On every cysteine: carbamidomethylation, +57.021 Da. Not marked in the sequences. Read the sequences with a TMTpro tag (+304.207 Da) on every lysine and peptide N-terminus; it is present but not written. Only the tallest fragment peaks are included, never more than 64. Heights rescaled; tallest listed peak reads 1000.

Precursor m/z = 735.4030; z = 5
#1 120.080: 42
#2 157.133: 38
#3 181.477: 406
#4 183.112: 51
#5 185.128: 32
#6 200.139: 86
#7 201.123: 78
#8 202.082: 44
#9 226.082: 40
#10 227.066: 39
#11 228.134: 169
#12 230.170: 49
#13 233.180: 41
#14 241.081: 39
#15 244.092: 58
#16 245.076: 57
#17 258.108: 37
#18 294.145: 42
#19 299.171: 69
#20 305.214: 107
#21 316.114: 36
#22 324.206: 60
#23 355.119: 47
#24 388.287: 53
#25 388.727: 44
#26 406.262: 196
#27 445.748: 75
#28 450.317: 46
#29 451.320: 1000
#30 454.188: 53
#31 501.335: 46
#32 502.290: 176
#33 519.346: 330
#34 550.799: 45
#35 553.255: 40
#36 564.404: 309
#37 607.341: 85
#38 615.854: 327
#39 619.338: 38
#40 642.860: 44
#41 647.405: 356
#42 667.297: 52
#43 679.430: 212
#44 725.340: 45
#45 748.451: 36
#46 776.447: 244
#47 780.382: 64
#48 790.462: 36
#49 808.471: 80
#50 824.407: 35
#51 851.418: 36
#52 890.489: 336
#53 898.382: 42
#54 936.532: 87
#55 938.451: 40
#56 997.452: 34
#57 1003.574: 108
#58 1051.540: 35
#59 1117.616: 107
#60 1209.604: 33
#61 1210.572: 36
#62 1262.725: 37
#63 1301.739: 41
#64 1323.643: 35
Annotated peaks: y1 = 451.320, y2 = 564.404, y3 = 679.430, y4 = 808.471, y6 = 936.532, y9 = 1262.725, b1 = 406.262, b2 = 519.346, b3 = 647.405, b4 = 776.447, b5 = 890.489, b6 = 1003.574, b7 = 1117.616, b9 = 1301.739, y4-H2O = 790.462, b2-H2O = 501.335, a4 = 748.451, internal LA-CO = 157.133, internal LA = 185.128, internal NL-CO = 200.139, internal NS = 202.082, internal EN-H2O = 226.082, internal ED-H2O = 227.066, internal NL = 228.134, internal EN = 244.092, internal ED = 245.076, internal QE = 258.108, internal NLA = 299.171, internal AED = 316.114, internal GCH = 355.119, internal GCHV = 454.188, intact tag = 305.214
ID: TIQENLNLALNSASAIGCHVVNIGAEDLK
Posterior probability: 99%
Modified residues: only the fixed ones | Formula: C146[13C]14H268N40[15N]4O51S | Calculated monoisotopic mass: 3671.9802 Da | Precursor error: -0.4 ppm | Intensity explained: 66% | Cleavages seen: 14 of 28 | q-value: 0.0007

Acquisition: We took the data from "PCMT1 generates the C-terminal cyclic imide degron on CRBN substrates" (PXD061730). Organisms in this study: Homo sapiens and Mus musculus. Conditions of this sample: run type: fraction series; material: hippocampus; tmt channels: wild type and Crbn knockout mice (4 each); fraction: 7. Peptides were generated by digestion with trypsin. Tandem mass spectra were obtained on Orbitrap Eclipse by means of HCD fragmentation.